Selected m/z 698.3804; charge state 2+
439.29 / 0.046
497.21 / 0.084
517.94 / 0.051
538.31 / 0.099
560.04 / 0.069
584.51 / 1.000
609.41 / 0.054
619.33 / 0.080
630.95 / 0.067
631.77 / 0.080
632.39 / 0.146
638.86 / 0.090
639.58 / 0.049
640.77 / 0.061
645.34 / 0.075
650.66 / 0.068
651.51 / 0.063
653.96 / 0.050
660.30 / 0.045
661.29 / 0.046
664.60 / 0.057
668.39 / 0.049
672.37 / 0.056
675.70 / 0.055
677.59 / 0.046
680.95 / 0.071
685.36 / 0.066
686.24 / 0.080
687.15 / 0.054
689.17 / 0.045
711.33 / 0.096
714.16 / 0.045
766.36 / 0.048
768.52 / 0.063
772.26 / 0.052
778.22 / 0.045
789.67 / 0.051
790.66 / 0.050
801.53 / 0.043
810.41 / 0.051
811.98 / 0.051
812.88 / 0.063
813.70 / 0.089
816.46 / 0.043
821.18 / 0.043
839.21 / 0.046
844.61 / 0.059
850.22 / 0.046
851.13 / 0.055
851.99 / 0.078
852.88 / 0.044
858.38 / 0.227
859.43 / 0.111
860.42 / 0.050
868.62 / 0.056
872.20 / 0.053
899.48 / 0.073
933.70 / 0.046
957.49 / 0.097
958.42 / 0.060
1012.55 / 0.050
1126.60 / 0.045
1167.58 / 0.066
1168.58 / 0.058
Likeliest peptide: DLPIVFDVLIHD
Estimated confidence: very strong, 99%
Runners-up: none in contention
Chemical formula: C66H102N14O19 | Monoisotopic mass: 1394.7446 Da | Intensity explained: 42% | Species: Mus musculus
Identified fragments:
- 584.51: y10^2+
- 858.38: y7
- 859.43: y7 isotope
- 538.31: b5
- 957.49: y8
- 711.33: y6
- 497.21: y4
- 899.48: b8
- 1167.58: y10
- 685.36: b6
- 958.42: y8 isotope
- 1168.58: y10 isotope
- 1012.55: b9
- 439.29: b4

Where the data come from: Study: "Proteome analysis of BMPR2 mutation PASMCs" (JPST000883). Species: Mus musculus. Sample details: material: pulmonary artery smooth muscle cells; genotype: BMPR2 mutant, PERK conditional knockout; treatment: hypoxia. Digestion enzyme: trypsin. Spectrometer: Orbitrap Fusion ETD. Fragment tolerance: 0.5 m/z.